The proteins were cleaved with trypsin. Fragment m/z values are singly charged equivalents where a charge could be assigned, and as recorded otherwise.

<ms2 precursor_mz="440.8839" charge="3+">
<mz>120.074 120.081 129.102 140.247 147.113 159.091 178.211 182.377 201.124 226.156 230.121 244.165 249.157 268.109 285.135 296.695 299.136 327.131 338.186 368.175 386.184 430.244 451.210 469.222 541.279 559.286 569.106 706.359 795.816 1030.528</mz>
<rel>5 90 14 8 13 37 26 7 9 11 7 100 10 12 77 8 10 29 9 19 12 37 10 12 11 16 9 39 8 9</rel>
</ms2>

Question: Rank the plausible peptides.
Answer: FHTTQFEWPK (secure, 99%)

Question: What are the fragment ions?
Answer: 120.081 -> immonium F | 129.102 -> y1-H2O+ | 147.113 -> y1+ | 159.091 -> immonium W | 226.156 -> y2-H2O+ | 244.165 -> y2+ | 285.135 -> b2+ | 368.175 -> b3-H2O+ | 386.184 -> b3+ | 430.244 -> y3+ | 469.222 -> b4-H2O+ | 541.279 -> y4-H2O+ | 559.286 -> y4+ | 706.359 -> y5+

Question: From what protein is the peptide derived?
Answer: Ribosome quality control complex subunit NEMF homolog (LOC118275399, A0A9R0DDC7, Spodoptera frugiperda), residues 57 to 66 (other genes whose proteins hold it: 2).

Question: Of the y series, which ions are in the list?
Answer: y1, y2, y3, y4 and y5.

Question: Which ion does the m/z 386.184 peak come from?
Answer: The ion b3+ accounts for m/z 386.184: the first 3 residues (FHT), charge 1+.

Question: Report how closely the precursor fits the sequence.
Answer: Theory gives m/z 440.8839; the error is then 0.0 ppm.